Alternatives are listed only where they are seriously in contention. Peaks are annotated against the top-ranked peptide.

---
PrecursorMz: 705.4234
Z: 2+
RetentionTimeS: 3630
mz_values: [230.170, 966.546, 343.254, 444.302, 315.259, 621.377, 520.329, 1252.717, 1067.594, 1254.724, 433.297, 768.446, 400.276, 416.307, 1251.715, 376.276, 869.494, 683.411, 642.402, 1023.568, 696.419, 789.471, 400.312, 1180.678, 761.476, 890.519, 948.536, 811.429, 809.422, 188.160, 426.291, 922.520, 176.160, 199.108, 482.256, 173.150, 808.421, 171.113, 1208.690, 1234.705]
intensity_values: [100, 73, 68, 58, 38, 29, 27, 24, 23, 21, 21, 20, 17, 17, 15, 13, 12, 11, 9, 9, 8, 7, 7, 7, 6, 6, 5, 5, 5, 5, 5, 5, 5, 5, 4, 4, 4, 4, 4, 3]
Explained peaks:
y1 +K[+229.1629]	376.276
y2 +G	433.297
y3 +S	520.329
y4 +T	621.377
y5 +F	768.446
y6 +T	869.494
y7 +P	966.546
y8 +T	1067.594
b1 +[+229.1629]-L	343.254
b2 +T	444.302
b4 +PT	642.402
b5 +F	789.471
b6 +T	890.519
y7-H2O	948.536
b2-H2O	426.291
a1	315.259
a2	416.307
a5	761.476
prec-H2O(2+)	696.419
int TP-CO	171.113
int TP	199.108
whole tag	230.170
Peptide: [+229.1629]-LTPTFTSGK[+229.1629]
Probability correct: 0.99
Formula: C59[13C]8H110N12[15N]2O18; Calculated monoisotopic mass: 1408.8332 Da; Explained intensity: 78%; Bonds covered: 8 of 8; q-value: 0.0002; Measured neutral mass: 1408.832 Da; Stretches of unproven order: none

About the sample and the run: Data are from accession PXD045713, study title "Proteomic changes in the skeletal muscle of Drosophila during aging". The sample material stems from Drosophila melanogaster. The sample: run type: fraction series; strain: w1118; material: thorax (skeletal muscle), male; mixed conditions: age 1 week and 8 weeks; fraction: 8. Enzyme used for proteolysis: trypsin. Recorded with HCD fragmentation (instrument: Orbitrap Fusion).